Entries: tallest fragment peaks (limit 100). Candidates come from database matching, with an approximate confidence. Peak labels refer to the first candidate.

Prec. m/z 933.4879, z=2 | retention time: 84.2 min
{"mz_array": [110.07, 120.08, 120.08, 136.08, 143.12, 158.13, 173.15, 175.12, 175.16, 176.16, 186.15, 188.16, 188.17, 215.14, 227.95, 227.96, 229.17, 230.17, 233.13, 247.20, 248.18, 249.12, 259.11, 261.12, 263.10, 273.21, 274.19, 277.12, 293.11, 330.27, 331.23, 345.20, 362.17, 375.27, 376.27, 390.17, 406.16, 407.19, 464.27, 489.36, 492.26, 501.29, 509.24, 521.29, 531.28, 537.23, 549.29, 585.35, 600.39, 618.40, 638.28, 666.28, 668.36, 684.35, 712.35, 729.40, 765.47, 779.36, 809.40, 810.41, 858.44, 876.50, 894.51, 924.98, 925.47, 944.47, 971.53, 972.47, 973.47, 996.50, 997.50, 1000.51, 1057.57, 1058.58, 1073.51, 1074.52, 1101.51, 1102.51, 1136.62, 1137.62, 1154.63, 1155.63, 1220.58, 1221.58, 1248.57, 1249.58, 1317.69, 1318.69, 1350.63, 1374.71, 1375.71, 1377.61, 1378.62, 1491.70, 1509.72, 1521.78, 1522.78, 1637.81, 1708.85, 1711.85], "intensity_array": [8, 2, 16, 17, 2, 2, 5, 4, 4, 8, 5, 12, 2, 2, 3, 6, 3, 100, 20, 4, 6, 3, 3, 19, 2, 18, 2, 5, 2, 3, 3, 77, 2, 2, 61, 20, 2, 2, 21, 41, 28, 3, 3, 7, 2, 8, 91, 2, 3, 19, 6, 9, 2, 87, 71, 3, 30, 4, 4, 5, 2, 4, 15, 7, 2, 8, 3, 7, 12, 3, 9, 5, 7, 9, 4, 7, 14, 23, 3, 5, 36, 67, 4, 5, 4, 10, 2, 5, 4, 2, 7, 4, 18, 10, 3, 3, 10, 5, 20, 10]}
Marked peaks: 120.08 immonium F, 136.08 immonium Y, 230.17 cleaved tag, 233.13 int(YP-CO), 249.12 int(EF-CO), 259.11 int(EF-H2O), 261.12 int(YP), 277.12 int(EF), 293.11 int(YE), 345.20 b1, 376.27 y1, 390.17 int(PYE), 406.16 int(EFE), 464.27 a2, 489.36 y2, 492.26 b2, 521.29 a3, 531.28 b3-H2O, 537.23 int(PYEF), 549.29 b3, 600.39 y3-H2O, 618.40 y3, 666.28 int(PYEFE), 684.35 a4, 712.35 b4, 765.47 y4, 779.36 int(PYEFEL), 809.40 b5, 876.50 y5-H2O, 894.51 y5, 924.98 parent-NH3++, 944.47 a6, 972.47 b6, 1057.57 y6, 1058.58 y6 isotope, 1073.51 a7, 1101.51 b7, 1136.62 y7-H2O, 1137.62 y7-H2O isotope, 1154.63 y7, 1220.58 a8, 1221.58 a8 isotope, 1248.57 b8, 1317.69 y8, 1374.71 y9, 1377.61 b9, 1521.78 y10
Best hit: (+229.16)-DFGYPYEFELK(+229.16)
How sure: firm
Chemical formula: C85[13C]8H130N14[15N]2O24 | Monoisotopic mass: 1864.9653 Da | Explained intensity: 71% | Bond coverage: 10 of 10 | Protein match: Apolipophorins (apolpp, Q9V496) | Residues: 2085-2095 | Taxon: Drosophila melanogaster | Neutral mass: 1864.961 Da | Order taken from the database: none

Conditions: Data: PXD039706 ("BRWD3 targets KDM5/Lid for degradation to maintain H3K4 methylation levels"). Taxon: Drosophila melanogaster. The study asks how the Cul4-DDB1 substrate receptor BRWD3 controls H3K4 methylation in Drosophila. Anti-HA immunoprecipitates from embryos expressing BRWD3-HA and from Oregon-R control embryos (three biological replicates each) were TMT-labelled, pooled and analysed together to find BRWD3 interactors. Experimental condition: material: embryos; time: 18-24 h after egg laying; extract: anti-HA immunoprecipitation; mixed conditions: BRWD3-HA IP and Oregon-R control IP, 3 replicates each. The proteins had been digested by trypsin. Peptides were fragmented with HCD and the spectra were recorded on Orbitrap Fusion.